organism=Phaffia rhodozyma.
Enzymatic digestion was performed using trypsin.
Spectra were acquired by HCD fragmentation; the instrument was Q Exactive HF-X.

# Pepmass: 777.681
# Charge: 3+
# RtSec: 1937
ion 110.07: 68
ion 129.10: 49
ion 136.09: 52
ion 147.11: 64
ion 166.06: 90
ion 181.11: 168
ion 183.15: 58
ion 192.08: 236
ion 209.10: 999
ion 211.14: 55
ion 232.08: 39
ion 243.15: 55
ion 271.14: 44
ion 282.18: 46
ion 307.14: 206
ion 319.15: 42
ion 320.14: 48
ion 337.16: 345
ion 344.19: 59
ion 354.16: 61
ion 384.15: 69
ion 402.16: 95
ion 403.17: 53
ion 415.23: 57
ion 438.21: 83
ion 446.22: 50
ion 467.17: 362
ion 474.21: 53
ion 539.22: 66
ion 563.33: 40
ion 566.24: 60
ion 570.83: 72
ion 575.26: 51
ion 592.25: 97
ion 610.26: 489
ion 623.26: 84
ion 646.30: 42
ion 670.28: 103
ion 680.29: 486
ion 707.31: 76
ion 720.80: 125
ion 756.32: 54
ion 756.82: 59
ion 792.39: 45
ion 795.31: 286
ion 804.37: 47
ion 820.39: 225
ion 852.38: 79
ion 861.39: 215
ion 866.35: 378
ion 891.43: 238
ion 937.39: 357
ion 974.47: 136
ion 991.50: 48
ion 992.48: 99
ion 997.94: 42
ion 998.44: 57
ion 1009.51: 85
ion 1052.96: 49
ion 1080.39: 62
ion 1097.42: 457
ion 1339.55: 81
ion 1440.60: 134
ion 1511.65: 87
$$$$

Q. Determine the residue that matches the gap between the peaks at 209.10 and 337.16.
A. The gap amounts to 128.06; the matching residue is glutamine (Q) at residue mass 128.06.

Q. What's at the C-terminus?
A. Residue: lysine (K).

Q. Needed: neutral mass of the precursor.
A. That works out to 2330.021 Da: (m/z − 1.00728) × 3.

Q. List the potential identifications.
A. AHQTGDPLATK[GG]C[Carbamidomethyl]AADGGVC[Carbamidomethyl]C[Carbamidomethyl]K, probability 99%

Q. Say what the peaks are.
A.
- imm. H, 110.07
- y1-H2O, 129.10
- y1, 147.11
- a2, 181.11
- int(PL-CO), 183.15
- b2, 209.10
- int(PL), 211.14
- int(C[Carbamidomethyl]A), 232.08
- int(PLA), 282.18
- y2, 307.14
- b3-H2O, 319.15
- b3-NH3, 320.14
- b3, 337.16
- int(TK[GG]), 344.19
- b7^2, 354.16
- int(QTGD), 402.16
- int(K[GG]C[Carbamidomethyl]), 403.17
- int(ATK[GG]), 415.23
- b4, 438.21
- b9^2, 446.22
- y3, 467.17
- int(K[GG]C[Carbamidomethyl]A), 474.21
- y4, 566.24
- int(ATK[GG]C[Carbamidomethyl]), 575.26
- b6-H2O, 592.25
- b6, 610.26
- y5, 623.26
- y11^2, 670.28
- y6, 680.29
- b7, 707.31
- y12^2, 720.80
- y13^2, 756.32
- y13^2 13C, 756.82
- y7, 795.31
- b8, 820.39
- y15-H2O^2, 852.38
- y15^2, 861.39
- y8, 866.35
- b9, 891.43
- y9, 937.39
- b10-H2O, 974.47
- b10, 992.48
- y18^2, 997.94
- y18^2 13C, 998.44
- y19-H2O^2, 1052.96
- y10-NH3, 1080.39
- y10, 1097.42
- y11, 1339.55
- y12, 1440.60
- y13, 1511.65

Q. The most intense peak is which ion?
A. m/z 209.10 is b2: the first 2 residues (AH), charge 1+.

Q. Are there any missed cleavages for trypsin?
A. Missed cleavages: none.